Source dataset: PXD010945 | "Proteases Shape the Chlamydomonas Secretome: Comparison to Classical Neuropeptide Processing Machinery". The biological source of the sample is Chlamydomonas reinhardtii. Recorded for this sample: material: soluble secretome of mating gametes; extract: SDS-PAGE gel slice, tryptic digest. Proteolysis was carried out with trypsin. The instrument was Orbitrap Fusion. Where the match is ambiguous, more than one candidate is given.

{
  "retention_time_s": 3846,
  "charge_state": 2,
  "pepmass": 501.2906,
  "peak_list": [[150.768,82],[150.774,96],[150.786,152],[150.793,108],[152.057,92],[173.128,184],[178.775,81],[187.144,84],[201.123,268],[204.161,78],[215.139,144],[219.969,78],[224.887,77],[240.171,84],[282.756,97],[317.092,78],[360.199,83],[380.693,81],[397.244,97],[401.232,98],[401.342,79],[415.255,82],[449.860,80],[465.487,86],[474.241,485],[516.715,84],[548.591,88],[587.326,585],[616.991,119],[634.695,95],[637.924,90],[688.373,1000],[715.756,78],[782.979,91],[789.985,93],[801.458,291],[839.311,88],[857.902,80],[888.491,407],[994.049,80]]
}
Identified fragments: 360.20 = y3 | 474.24 = y4 | 587.33 = y5 | 688.37 = y6 | 801.46 = y7 | 401.23 = y7^2 | 888.49 = y8 | 201.12 = b2 | 415.26 = b4 | 397.24 = b4-H2O | 173.13 = a2 | 187.14 = IT-CO internal | 215.14 = IT internal
Proposed sequence: LSITLNANR [99%]
Mods: none; Mass error: +0.1 ppm; Share of listed intensity explained: 61%; Bonds covered: 6 of 8; Taxon: Chlamydomonas reinhardtii; Measured neutral mass: 1000.567 Da; Stretches of unproven order: A7-R9